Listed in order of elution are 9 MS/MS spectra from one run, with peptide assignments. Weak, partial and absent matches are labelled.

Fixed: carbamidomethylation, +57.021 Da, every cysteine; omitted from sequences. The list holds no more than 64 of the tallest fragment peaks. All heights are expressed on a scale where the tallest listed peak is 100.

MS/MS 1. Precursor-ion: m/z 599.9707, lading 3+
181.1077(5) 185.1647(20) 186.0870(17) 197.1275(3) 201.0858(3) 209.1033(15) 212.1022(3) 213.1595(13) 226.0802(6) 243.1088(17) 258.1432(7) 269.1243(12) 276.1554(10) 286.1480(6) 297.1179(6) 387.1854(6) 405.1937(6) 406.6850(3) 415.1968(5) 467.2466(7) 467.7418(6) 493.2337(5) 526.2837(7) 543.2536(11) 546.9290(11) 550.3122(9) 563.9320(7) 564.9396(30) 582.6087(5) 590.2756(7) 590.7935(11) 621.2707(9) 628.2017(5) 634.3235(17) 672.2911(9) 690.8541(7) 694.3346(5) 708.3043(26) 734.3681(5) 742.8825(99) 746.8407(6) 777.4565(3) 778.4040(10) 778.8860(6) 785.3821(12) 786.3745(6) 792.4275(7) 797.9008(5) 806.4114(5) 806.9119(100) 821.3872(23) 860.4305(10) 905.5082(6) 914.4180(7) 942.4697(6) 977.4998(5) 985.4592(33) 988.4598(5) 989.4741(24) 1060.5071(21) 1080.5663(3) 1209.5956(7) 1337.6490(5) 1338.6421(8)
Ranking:
* GQGAPAREPIISSEEQ[Deamidated]K (prob. 99%)
Species: Homo sapiens
Matched peaks:
181.1077(5)[?] 185.1647(20)[?] 186.0870(17)[b2] 197.1275(3)[?] 201.0858(3)[?] 209.1033(15)[?] 212.1022(3)[?] 213.1595(13)[?] 226.0802(6)[b3-NH3] 243.1088(17)[b3] 258.1432(7)[y2-H2O] 269.1243(12)[?] 276.1554(10)[y2] 286.1480(6)[internal RE] 297.1179(6)[b4-NH3] 387.1854(6)[y3-H2O] 405.1937(6)[y3] 406.6850(3)[?] 415.1968(5)[?] 467.2466(7)[?] 467.7418(6)[y8++] 493.2337(5)[?] 526.2837(7)[?] 543.2536(11)[?] 546.9290(11)[?] 550.3122(9)[?] 563.9320(7)[?] 564.9396(30)[?] 582.6087(5)[?] 590.2756(7)[?] 590.7935(11)[?] 621.2707(9)[y5] 628.2017(5)[?] 634.3235(17)[?] 672.2911(9)[?] 690.8541(7)[?] 694.3346(5)[?] 708.3043(26)[y6] 734.3681(5)[y13-NH3++] 742.8825(99)[y13++] 746.8407(6)[?] 777.4565(3)[?] 778.4040(10)[y14++] 778.8860(6)[?] 785.3821(12)[?] 786.3745(6)[?] 792.4275(7)[?] 797.9008(5)[y15-H2O++] 806.4114(5)[?] 806.9119(100)[y15++] 821.3872(23)[y7] 860.4305(10)[?] 905.5082(6)[?] 914.4180(7)[?] 942.4697(6)[?] 977.4998(5)[?] 985.4592(33)[?] 988.4598(5)[?] 989.4741(24)[?] 1060.5071(21)[?] 1080.5663(3)[?] 1209.5956(7)[?] 1337.6490(5)[?] 1338.6421(8)[?]

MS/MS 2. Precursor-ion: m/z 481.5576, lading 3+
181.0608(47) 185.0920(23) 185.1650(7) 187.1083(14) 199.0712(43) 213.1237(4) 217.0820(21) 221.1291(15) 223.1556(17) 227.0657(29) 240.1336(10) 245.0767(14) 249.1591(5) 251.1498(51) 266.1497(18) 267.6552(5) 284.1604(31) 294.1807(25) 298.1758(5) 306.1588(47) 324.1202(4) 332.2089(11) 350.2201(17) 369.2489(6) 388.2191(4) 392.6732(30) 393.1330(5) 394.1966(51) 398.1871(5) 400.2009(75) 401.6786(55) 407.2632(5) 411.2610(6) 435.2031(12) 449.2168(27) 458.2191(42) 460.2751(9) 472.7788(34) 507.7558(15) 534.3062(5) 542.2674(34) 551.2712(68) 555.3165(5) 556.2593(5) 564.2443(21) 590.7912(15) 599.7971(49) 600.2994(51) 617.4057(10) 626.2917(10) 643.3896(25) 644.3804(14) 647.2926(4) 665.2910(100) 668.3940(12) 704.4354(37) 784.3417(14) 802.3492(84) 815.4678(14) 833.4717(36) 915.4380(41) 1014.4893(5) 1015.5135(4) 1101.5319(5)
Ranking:
* Q[Deamidated]DPSVLHTEEMR (prob. 99%)
Matched peaks:
181.0608(47)[?] 185.0920(23)[internal PS] 185.1650(7)[?] 187.1083(14)[internal SV] 199.0712(43)[?] 213.1237(4)[?] 217.0820(21)[a2] 221.1291(15)[?] 223.1556(17)[internal LH-CO] 227.0657(29)[b2-H2O] 240.1336(10)[?] 245.0767(14)[b2] 249.1591(5)[?] 251.1498(51)[internal LH] 266.1497(18)[internal PSV-H2O] 267.6552(5)[?] 284.1604(31)[internal PSV] 294.1807(25)[?] 298.1758(5)[?] 306.1588(47)[y2] 324.1202(4)[b3-H2O] 332.2089(11)[?] 350.2201(17)[internal VLH] 369.2489(6)[?] 388.2191(4)[?] 392.6732(30)[y6-H2O++] 393.1330(5)[?] 394.1966(51)[?] 398.1871(5)[?] 400.2009(75)[y10+++] 401.6786(55)[y6++] 407.2632(5)[?] 411.2610(6)[?] 435.2031(12)[y3] 449.2168(27)[y7-H2O++] 458.2191(42)[y7++] 460.2751(9)[?] 472.7788(34)[?] 507.7558(15)[y8++] 534.3062(5)[internal PSVLH] 542.2674(34)[y9-H2O++] 551.2712(68)[y9++] 555.3165(5)[?] 556.2593(5)[?] 564.2443(21)[y4] 590.7912(15)[y10-H2O++] 599.7971(49)[y10++] 600.2994(51)[y10++ iso1] 617.4057(10)[?] 626.2917(10)[?] 643.3896(25)[?] 644.3804(14)[?] 647.2926(4)[?] 665.2910(100)[y5] 668.3940(12)[?] 704.4354(37)[?] 784.3417(14)[y6-H2O] 802.3492(84)[y6] 815.4678(14)[?] 833.4717(36)[?] 915.4380(41)[y7] 1014.4893(5)[?] 1015.5135(4)[?] 1101.5319(5)[y9]

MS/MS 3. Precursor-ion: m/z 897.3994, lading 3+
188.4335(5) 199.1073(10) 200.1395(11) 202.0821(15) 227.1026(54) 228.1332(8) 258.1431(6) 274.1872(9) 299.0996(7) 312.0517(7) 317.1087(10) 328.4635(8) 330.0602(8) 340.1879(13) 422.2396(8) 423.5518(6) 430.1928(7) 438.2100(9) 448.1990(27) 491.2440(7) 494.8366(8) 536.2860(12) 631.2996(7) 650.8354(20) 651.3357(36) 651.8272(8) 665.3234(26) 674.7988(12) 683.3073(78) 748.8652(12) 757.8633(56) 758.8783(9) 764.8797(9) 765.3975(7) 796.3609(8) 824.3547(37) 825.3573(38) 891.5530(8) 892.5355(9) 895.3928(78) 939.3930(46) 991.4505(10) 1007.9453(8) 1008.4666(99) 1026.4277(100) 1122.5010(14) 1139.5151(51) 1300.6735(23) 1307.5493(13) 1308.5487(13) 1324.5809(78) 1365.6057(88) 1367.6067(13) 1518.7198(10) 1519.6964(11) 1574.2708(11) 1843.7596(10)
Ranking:
* NSVHEQEAINSDPELSNCENFQK with an M+1 precursor (prob. 90%)
Species: Homo sapiens
Matched peaks:
188.4335(5)[?] 199.1073(10)[internal PE-CO] 200.1395(11)[internal IN-CO] 202.0821(15)[b2] 227.1026(54)[internal PE] 228.1332(8)[internal IN] 258.1431(6)[y2-NH3] 274.1872(9)[?] 299.0996(7)[internal NSD-H2O] 312.0517(7)[?] 317.1087(10)[internal NSD] 328.4635(8)[?] 330.0602(8)[?] 340.1879(13)[internal PEL] 422.2396(8)[y3] 423.5518(6)[?] 430.1928(7)[internal INSD] 438.2100(9)[b4] 448.1990(27)[b8++] 491.2440(7)[?] 494.8366(8)[?] 536.2860(12)[y4] 631.2996(7)[?] 650.8354(20)[?] 651.3357(36)[?] 651.8272(8)[?] 665.3234(26)[y5] 674.7988(12)[y11-NH3++] 683.3073(78)[y11++] 748.8652(12)[?] 757.8633(56)[?] 758.8783(9)[?] 764.8797(9)[?] 765.3975(7)[?] 796.3609(8)[a7] 824.3547(37)[b7] 825.3573(38)[y6] 891.5530(8)[?] 892.5355(9)[?] 895.3928(78)[b8] 939.3930(46)[y7] 991.4505(10)[b9-NH3] 1007.9453(8)[?] 1008.4666(99)[b9] 1026.4277(100)[y8] 1122.5010(14)[b10] 1139.5151(51)[y9] 1300.6735(23)[?] 1307.5493(13)[b12-NH3] 1308.5487(13)[b12-NH3 iso1] 1324.5809(78)[b12] 1365.6057(88)[y11] 1367.6067(13)[?] 1518.7198(10)[?] 1519.6964(11)[?] 1574.2708(11)[?] 1843.7596(10)[?]

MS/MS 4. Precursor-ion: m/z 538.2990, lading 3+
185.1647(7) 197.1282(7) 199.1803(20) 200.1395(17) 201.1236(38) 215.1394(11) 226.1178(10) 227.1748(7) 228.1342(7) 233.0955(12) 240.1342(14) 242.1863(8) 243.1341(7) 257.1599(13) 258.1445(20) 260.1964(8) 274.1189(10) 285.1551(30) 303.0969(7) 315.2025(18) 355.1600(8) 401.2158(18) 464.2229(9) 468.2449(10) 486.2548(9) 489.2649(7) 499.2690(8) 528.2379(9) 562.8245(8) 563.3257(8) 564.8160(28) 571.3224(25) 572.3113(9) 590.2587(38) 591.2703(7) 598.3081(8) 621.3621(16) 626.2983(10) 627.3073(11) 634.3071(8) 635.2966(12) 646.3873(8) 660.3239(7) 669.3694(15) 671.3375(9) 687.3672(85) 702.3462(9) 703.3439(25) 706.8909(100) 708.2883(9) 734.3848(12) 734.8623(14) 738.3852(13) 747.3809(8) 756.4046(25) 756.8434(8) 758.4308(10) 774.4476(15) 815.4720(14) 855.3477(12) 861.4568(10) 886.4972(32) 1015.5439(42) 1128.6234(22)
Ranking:
* SLGNILQ[Deamidated]AKPTSSPAK (prob. 99%)
Species: Homo sapiens
Matched peaks:
185.1647(7)[?] 197.1282(7)[?] 199.1803(20)[internal IL-CO] 200.1395(17)[y2-H2O] 201.1236(38)[b2] 215.1394(11)[internal LQ[Deamidated]-CO] 226.1178(10)[?] 227.1748(7)[internal IL] 228.1342(7)[internal NI] 233.0955(12)[?] 240.1342(14)[b3-H2O] 242.1863(8)[?] 243.1341(7)[internal LQ[Deamidated]] 257.1599(13)[?] 258.1445(20)[b3] 260.1964(8)[?] 274.1189(10)[?] 285.1551(30)[internal LGN] 303.0969(7)[?] 315.2025(18)[y3] 355.1600(8)[b4-NH3] 401.2158(18)[?] 464.2229(9)[?] 468.2449(10)[b5-NH3] 486.2548(9)[?] 489.2649(7)[y5] 499.2690(8)[y10-H2O++] 528.2379(9)[?] 562.8245(8)[b11++] 563.3257(8)[b11++ iso1] 564.8160(28)[y11++] 571.3224(25)[?] 572.3113(9)[y6-H2O] 590.2587(38)[?] 591.2703(7)[?] 598.3081(8)[?] 621.3621(16)[y12++] 626.2983(10)[?] 627.3073(11)[?] 634.3071(8)[?] 635.2966(12)[?] 646.3873(8)[?] 660.3239(7)[?] 669.3694(15)[?] 671.3375(9)[?] 687.3672(85)[y7] 702.3462(9)[?] 703.3439(25)[?] 706.8909(100)[y14++] 708.2883(9)[?] 734.3848(12)[?] 734.8623(14)[?] 738.3852(13)[?] 747.3809(8)[?] 756.4046(25)[?] 756.8434(8)[?] 758.4308(10)[?] 774.4476(15)[?] 815.4720(14)[y8] 855.3477(12)[?] 861.4568(10)[?] 886.4972(32)[y9] 1015.5439(42)[y10] 1128.6234(22)[y11]

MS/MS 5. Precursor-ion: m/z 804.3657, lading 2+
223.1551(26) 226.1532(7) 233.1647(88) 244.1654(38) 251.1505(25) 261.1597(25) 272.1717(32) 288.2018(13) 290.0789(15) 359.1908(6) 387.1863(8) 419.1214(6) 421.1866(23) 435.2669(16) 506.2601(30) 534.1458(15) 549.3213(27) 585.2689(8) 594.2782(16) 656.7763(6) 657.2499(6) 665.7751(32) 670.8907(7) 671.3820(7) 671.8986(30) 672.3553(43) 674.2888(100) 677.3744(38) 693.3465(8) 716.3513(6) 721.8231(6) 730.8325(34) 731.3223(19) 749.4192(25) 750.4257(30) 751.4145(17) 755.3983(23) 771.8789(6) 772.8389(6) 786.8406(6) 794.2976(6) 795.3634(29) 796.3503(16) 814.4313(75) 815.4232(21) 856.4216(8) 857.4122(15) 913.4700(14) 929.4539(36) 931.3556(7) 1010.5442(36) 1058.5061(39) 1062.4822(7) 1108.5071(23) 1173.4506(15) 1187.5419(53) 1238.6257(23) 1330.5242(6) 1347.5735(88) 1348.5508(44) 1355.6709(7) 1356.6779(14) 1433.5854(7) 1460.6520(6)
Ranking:
* FICEQ[Deamidated]DHQNFLR (prob. 99%)
Species: Homo sapiens
Matched peaks:
223.1551(26)[?] 226.1532(7)[?] 233.1647(88)[a2] 244.1654(38)[?] 251.1505(25)[?] 261.1597(25)[b2] 272.1717(32)[?] 288.2018(13)[y2] 290.0789(15)[internal CE] 359.1908(6)[?] 387.1863(8)[?] 419.1214(6)[internal CEQ[Deamidated]] 421.1866(23)[b3] 435.2669(16)[y3] 506.2601(30)[?] 534.1458(15)[internal CEQ[Deamidated]D] 549.3213(27)[y4] 585.2689(8)[y9-H2O++] 594.2782(16)[y9++] 656.7763(6)[?] 657.2499(6)[?] 665.7751(32)[y10-NH3++] 670.8907(7)[?] 671.3820(7)[?] 671.8986(30)[?] 672.3553(43)[?] 674.2888(100)[y10++] 677.3744(38)[y5] 693.3465(8)[?] 716.3513(6)[?] 721.8231(6)[y11-H2O++] 730.8325(34)[y11++] 731.3223(19)[?] 749.4192(25)[?] 750.4257(30)[?] 751.4145(17)[?] 755.3983(23)[?] 771.8789(6)[?] 772.8389(6)[?] 786.8406(6)[?] 794.2976(6)[b6] 795.3634(29)[precursor-H2O++] 796.3503(16)[?] 814.4313(75)[y6] 815.4232(21)[?] 856.4216(8)[?] 857.4122(15)[?] 913.4700(14)[?] 929.4539(36)[y7] 931.3556(7)[b7] 1010.5442(36)[?] 1058.5061(39)[y8] 1062.4822(7)[?] 1108.5071(23)[?] 1173.4506(15)[b9] 1187.5419(53)[y9] 1238.6257(23)[?] 1330.5242(6)[y10-NH3] 1347.5735(88)[y10] 1348.5508(44)[?] 1355.6709(7)[?] 1356.6779(14)[?] 1433.5854(7)[?] 1460.6520(6)[y11]

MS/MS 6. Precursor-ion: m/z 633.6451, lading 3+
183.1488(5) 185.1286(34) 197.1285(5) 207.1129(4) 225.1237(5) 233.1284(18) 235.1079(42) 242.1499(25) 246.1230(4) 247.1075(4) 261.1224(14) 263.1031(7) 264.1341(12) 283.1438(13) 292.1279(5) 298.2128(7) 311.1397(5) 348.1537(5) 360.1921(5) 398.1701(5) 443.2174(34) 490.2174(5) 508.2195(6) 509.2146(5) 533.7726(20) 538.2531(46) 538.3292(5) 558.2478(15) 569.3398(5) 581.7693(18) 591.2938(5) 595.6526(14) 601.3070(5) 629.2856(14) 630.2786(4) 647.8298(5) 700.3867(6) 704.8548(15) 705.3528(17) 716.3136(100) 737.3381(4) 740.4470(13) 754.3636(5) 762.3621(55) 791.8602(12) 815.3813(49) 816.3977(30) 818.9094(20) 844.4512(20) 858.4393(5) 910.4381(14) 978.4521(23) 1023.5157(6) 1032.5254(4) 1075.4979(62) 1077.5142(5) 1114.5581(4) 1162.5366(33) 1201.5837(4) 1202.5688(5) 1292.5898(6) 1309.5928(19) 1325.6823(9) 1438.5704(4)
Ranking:
* ALIQYFSPYVSADMHR with an M+1 precursor (prob. 60%)
* ALIQ[Deamidated]YFSPYVSADMHR (prob. 30%)
A deamidated peptide is hard to tell from a heavier isotope of the unmodified one.
Species: Homo sapiens
Matched peaks, assuming the first:
183.1488(5)[?] 185.1286(34)[b2] 197.1285(5)[?] 207.1129(4)[internal FS-CO] 225.1237(5)[?] 233.1284(18)[internal PY-CO] 235.1079(42)[internal FS] 242.1499(25)[internal IQ] 246.1230(4)[?] 247.1075(4)[?] 261.1224(14)[internal PY] 263.1031(7)[?] 264.1341(12)[internal QY-CO] 283.1438(13)[internal YF-CO] 292.1279(5)[internal QY] 298.2128(7)[b3] 311.1397(5)[internal YF] 348.1537(5)[internal SPY] 360.1921(5)[internal PYV] 398.1701(5)[internal YFS] 443.2174(34)[y3] 490.2174(5)[?] 508.2195(6)[?] 509.2146(5)[?] 533.7726(20)[?] 538.2531(46)[y9++] 538.3292(5)[?] 558.2478(15)[y4] 569.3398(5)[?] 581.7693(18)[y10++] 591.2938(5)[?] 595.6526(14)[?] 601.3070(5)[?] 629.2856(14)[y5] 630.2786(4)[?] 647.8298(5)[?] 700.3867(6)[?] 704.8548(15)[?] 705.3528(17)[?] 716.3136(100)[y6] 737.3381(4)[?] 740.4470(13)[?] 754.3636(5)[?] 762.3621(55)[?] 791.8602(12)[y13-H2O++] 815.3813(49)[y7] 816.3977(30)[?] 818.9094(20)[?] 844.4512(20)[?] 858.4393(5)[?] 910.4381(14)[?] 978.4521(23)[y8] 1023.5157(6)[?] 1032.5254(4)[?] 1075.4979(62)[y9] 1077.5142(5)[?] 1114.5581(4)[?] 1162.5366(33)[y10] 1201.5837(4)[?] 1202.5688(5)[?] 1292.5898(6)[y11-NH3] 1309.5928(19)[y11] 1325.6823(9)[?] 1438.5704(4)[?]

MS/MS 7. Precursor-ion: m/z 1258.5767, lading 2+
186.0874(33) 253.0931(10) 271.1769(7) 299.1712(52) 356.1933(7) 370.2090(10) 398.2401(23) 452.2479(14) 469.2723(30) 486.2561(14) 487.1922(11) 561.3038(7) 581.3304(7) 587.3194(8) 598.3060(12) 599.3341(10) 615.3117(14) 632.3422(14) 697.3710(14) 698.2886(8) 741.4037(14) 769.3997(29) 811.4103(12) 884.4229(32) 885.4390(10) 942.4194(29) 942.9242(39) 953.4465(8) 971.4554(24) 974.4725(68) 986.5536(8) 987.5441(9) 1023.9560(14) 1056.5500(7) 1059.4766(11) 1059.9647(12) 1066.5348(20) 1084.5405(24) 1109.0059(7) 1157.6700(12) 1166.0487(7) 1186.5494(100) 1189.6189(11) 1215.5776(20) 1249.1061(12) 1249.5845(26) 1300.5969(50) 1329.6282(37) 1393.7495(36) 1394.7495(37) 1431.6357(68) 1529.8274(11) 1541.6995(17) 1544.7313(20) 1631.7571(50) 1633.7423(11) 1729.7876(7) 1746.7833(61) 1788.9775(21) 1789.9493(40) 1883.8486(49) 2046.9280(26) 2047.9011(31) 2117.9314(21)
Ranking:
* ANIVAYHDSIMNPDYNVEFFR with an M+1 precursor (prob. 90%)
Species: Homo sapiens
Matched peaks:
186.0874(33)[b2] 253.0931(10)[internal HD] 271.1769(7)[a3] 299.1712(52)[b3] 356.1933(7)[?] 370.2090(10)[?] 398.2401(23)[b4] 452.2479(14)[b5-NH3] 469.2723(30)[b5] 486.2561(14)[?] 487.1922(11)[internal AYHD] 561.3038(7)[?] 581.3304(7)[?] 587.3194(8)[?] 598.3060(12)[y4] 599.3341(10)[?] 615.3117(14)[b6-NH3] 632.3422(14)[b6] 697.3710(14)[y5] 698.2886(8)[?] 741.4037(14)[a7] 769.3997(29)[b7] 811.4103(12)[y6] 884.4229(32)[b8] 885.4390(10)[?] 942.4194(29)[y15++] 942.9242(39)[y15++ iso1] 953.4465(8)[b9-H2O] 971.4554(24)[b9] 974.4725(68)[y7] 986.5536(8)[?] 987.5441(9)[?] 1023.9560(14)[b18++] 1056.5500(7)[a10] 1059.4766(11)[y17++] 1059.9647(12)[?] 1066.5348(20)[b10-H2O] 1084.5405(24)[b10] 1109.0059(7)[y18++] 1157.6700(12)[?] 1166.0487(7)[?] 1186.5494(100)[y9] 1189.6189(11)[?] 1215.5776(20)[b11] 1249.1061(12)[?] 1249.5845(26)[precursor-NH3++] 1300.5969(50)[y10] 1329.6282(37)[b12] 1393.7495(36)[?] 1394.7495(37)[?] 1431.6357(68)[y11] 1529.8274(11)[?] 1541.6995(17)[b14] 1544.7313(20)[y12] 1631.7571(50)[y13] 1633.7423(11)[?] 1729.7876(7)[?] 1746.7833(61)[y14] 1788.9775(21)[?] 1789.9493(40)[?] 1883.8486(49)[y15] 2046.9280(26)[b18] 2047.9011(31)[?] 2117.9314(21)[y17]

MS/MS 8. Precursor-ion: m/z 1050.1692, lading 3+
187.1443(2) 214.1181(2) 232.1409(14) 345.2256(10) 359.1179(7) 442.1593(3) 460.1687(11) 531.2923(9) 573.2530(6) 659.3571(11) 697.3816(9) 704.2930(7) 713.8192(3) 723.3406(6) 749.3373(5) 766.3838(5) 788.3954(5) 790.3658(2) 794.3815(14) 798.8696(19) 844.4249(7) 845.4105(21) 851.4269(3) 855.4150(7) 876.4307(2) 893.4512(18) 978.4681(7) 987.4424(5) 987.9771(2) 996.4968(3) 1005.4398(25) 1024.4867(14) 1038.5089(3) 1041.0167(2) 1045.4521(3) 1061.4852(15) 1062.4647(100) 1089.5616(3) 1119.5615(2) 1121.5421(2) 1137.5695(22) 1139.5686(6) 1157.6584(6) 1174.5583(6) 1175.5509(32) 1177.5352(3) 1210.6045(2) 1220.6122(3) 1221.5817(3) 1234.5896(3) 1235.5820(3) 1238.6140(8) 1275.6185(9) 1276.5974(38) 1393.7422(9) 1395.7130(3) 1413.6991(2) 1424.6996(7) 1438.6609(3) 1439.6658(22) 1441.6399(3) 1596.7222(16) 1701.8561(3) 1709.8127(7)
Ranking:
* VASGNDHLVMLTADGDLYTLGCGEQGQ[Deamidated]LGR (prob. 95%)
Species: Homo sapiens
Matched peaks:
187.1443(2)[?] 214.1181(2)[?] 232.1409(14)[y2] 345.2256(10)[y3] 359.1179(7)[internal ADGD] 442.1593(3)[?] 460.1687(11)[?] 531.2923(9)[y5] 573.2530(6)[?] 659.3571(11)[y6] 697.3816(9)[?] 704.2930(7)[?] 713.8192(3)[?] 723.3406(6)[?] 749.3373(5)[?] 766.3838(5)[a8] 788.3954(5)[y7] 790.3658(2)[b16-NH3++] 794.3815(14)[b8] 798.8696(19)[b16++] 844.4249(7)[?] 845.4105(21)[y8] 851.4269(3)[?] 855.4150(7)[b17++] 876.4307(2)[b9-NH3] 893.4512(18)[b9] 978.4681(7)[b19-H2O++] 987.4424(5)[y9-H2O] 987.9771(2)[?] 996.4968(3)[a10] 1005.4398(25)[y9] 1024.4867(14)[b10] 1038.5089(3)[?] 1041.0167(2)[?] 1045.4521(3)[y10-NH3] 1061.4852(15)[?] 1062.4647(100)[y10] 1089.5616(3)[?] 1119.5615(2)[b11-H2O] 1121.5421(2)[?] 1137.5695(22)[b11] 1139.5686(6)[?] 1157.6584(6)[?] 1174.5583(6)[?] 1175.5509(32)[y11] 1177.5352(3)[?] 1210.6045(2)[?] 1220.6122(3)[b12-H2O] 1221.5817(3)[b12-NH3] 1234.5896(3)[y23++] 1235.5820(3)[?] 1238.6140(8)[b12] 1275.6185(9)[?] 1276.5974(38)[y12] 1393.7422(9)[?] 1395.7130(3)[?] 1413.6991(2)[?] 1424.6996(7)[b14] 1438.6609(3)[?] 1439.6658(22)[y13] 1441.6399(3)[?] 1596.7222(16)[b16] 1701.8561(3)[?] 1709.8127(7)[b17]

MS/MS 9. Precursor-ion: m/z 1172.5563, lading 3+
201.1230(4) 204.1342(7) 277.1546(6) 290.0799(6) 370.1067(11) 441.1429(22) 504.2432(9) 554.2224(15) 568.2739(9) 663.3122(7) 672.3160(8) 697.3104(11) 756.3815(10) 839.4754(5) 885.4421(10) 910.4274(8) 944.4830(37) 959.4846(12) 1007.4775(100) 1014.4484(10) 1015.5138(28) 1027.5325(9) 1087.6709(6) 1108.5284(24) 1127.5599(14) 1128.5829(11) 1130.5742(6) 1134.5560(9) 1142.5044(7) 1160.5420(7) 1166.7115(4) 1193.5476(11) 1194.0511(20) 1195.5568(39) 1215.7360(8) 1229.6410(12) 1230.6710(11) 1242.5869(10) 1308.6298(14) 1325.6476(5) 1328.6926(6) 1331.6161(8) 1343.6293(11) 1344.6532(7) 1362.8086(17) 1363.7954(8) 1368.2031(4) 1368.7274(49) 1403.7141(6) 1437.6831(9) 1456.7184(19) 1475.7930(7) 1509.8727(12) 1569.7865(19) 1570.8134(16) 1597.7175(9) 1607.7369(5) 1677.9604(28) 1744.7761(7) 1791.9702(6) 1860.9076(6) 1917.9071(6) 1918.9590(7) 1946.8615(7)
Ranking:
* VREEEIEELDTLLSNFCELSTPGGVENSYGK with an M+1 precursor (prob. 75%)
* VREEEIEELDTLLSN[Deamidated]FCELSTPGGVENSYGK (prob. 15%)
A deamidated peptide is hard to tell from a heavier isotope of the unmodified one.
Species: Homo sapiens
Matched peaks, assuming the first:
201.1230(4)[internal LS] 204.1342(7)[y2] 277.1546(6)[?] 290.0799(6)[internal CE] 370.1067(11)[?] 441.1429(22)[?] 504.2432(9)[y10++] 554.2224(15)[?] 568.2739(9)[y5] 663.3122(7)[b11-H2O++] 672.3160(8)[b11++] 697.3104(11)[y6] 756.3815(10)[b6] 839.4754(5)[?] 885.4421(10)[b7] 910.4274(8)[y9] 944.4830(37)[?] 959.4846(12)[b16++] 1007.4775(100)[y10] 1014.4484(10)[?] 1015.5138(28)[?] 1027.5325(9)[?] 1087.6709(6)[?] 1108.5284(24)[y11] 1127.5599(14)[b9] 1128.5829(11)[?] 1130.5742(6)[?] 1134.5560(9)[?] 1142.5044(7)[?] 1160.5420(7)[b19++] 1166.7115(4)[?] 1193.5476(11)[?] 1194.0511(20)[?] 1195.5568(39)[y12] 1215.7360(8)[?] 1229.6410(12)[?] 1230.6710(11)[?] 1242.5869(10)[b10] 1308.6298(14)[y13] 1325.6476(5)[b11-H2O] 1328.6926(6)[?] 1331.6161(8)[b23++] 1343.6293(11)[b11] 1344.6532(7)[?] 1362.8086(17)[?] 1363.7954(8)[?] 1368.2031(4)[?] 1368.7274(49)[?] 1403.7141(6)[?] 1437.6831(9)[y14] 1456.7184(19)[b12] 1475.7930(7)[?] 1509.8727(12)[?] 1569.7865(19)[b13] 1570.8134(16)[?] 1597.7175(9)[y15] 1607.7369(5)[?] 1677.9604(28)[?] 1744.7761(7)[y16] 1791.9702(6)[?] 1860.9076(6)[?] 1917.9071(6)[b16] 1918.9590(7)[?] 1946.8615(7)[?]

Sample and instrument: The material is from Homo sapiens. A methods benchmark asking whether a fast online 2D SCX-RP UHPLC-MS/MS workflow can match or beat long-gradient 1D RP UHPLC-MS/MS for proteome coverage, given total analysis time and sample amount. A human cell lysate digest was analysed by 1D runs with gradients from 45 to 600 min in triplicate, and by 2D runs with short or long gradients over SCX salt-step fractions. Sample details: run type: fraction series; material: cell lysate tryptic digest; method: 2D SCX-RP UHPLC-MS/MS, long gradients; fraction: SCX 50 mM salt step. Proteins were cut into peptides with trypsin. Which fragmentation method? HCD.